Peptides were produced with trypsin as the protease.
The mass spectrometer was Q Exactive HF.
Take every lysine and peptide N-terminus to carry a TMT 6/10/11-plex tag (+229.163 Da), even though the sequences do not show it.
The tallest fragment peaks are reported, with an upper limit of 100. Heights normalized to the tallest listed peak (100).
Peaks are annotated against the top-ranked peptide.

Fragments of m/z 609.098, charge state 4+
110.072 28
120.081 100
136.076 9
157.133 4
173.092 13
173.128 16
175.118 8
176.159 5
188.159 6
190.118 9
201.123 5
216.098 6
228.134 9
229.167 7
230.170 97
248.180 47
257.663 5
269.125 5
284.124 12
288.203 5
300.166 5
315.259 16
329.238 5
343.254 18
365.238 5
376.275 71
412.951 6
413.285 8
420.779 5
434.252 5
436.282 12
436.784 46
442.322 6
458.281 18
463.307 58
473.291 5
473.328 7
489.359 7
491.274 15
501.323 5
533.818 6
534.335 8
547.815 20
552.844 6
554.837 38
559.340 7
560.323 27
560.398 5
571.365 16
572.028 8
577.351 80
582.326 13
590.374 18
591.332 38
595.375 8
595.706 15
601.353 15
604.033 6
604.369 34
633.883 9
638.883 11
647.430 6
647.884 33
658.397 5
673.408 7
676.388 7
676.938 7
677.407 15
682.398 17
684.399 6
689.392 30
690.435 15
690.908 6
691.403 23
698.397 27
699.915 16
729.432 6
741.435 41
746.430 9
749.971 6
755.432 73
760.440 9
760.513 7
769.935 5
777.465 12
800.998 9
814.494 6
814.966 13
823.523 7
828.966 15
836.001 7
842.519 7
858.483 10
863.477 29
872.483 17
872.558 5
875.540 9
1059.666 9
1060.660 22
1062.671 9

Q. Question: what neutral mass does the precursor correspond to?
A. The calculation (m/z − 1.00728) × 4 returns 2432.363 Da.

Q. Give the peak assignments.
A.
376.275: y1
463.307: y2
577.351: y3
690.435: y4
777.465: y5
343.254: b1
442.322: b2
571.365: b3
420.779: b5++
554.837: b8++
604.369: b9++
647.884: b10++
691.403: b11++
755.432: b12++
828.966: b13++
872.483: b14++
559.340: y3-H2O
560.323: y3-NH3
673.408: y4-NH3
760.440: y5-NH3
823.523: b5-NH3
638.883: b10-H2O++
682.398: b11-H2O++
746.430: b12-H2O++
863.477: b14-H2O++
315.259: a1
173.128: SL-CO internal
201.123: SL internal
216.098: SQ internal
228.134: LN internal
269.125: PGN internal
120.081: imm. F
230.170: tag ion

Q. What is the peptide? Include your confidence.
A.
- IVELRPGNVSSQFSLNSK, probability 99%
Probably mixed in: LDISAIK, charge 2, m/z 609.39; its peaks: b2 458.281, y2 489.359, y3 560.398, y4 647.430, b4 658.397, b5 729.432, y5 760.513, b6 842.519, y6 875.540